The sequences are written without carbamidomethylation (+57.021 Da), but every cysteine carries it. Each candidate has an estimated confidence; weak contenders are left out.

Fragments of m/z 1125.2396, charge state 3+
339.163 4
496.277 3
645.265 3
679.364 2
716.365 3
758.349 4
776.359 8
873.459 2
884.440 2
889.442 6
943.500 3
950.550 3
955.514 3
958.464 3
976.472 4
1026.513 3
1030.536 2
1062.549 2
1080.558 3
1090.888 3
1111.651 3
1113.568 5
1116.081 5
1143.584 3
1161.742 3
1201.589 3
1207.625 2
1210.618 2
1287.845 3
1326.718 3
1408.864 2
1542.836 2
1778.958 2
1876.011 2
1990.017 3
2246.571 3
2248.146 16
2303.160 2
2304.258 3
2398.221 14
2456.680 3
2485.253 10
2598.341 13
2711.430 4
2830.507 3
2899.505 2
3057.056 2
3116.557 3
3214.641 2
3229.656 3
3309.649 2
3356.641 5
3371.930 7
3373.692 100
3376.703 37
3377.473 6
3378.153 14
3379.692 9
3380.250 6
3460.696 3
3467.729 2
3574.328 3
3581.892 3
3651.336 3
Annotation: 645.265 b7-H2O, 758.349 b8-H2O, 776.359 b8, 889.442 b9, 958.464 b10-H2O, 976.472 b10, 2398.221 y22, 2485.253 y23, 2598.341 y24, 2711.430 y25, 2899.505 y27, 3116.557 y29, 3229.656 y30, 3373.692 precursor
First choice: SGIGCSTILSPEGSAQFAAQIFGLNNHLVWAK (0.60)

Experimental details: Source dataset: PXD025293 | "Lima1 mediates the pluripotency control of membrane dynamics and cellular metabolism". Biological source: Mus musculus. Conditions of this sample: treatment: proximity-dependent biotinylation of Lima1 interactors; extract: anti-biotin antibody enrichment of biotinylated peptides. Digestion: trypsin. Measured on timsTOF Pro. Processing: isotope clusters collapsed and converted to charge 1; other peaks left as measured.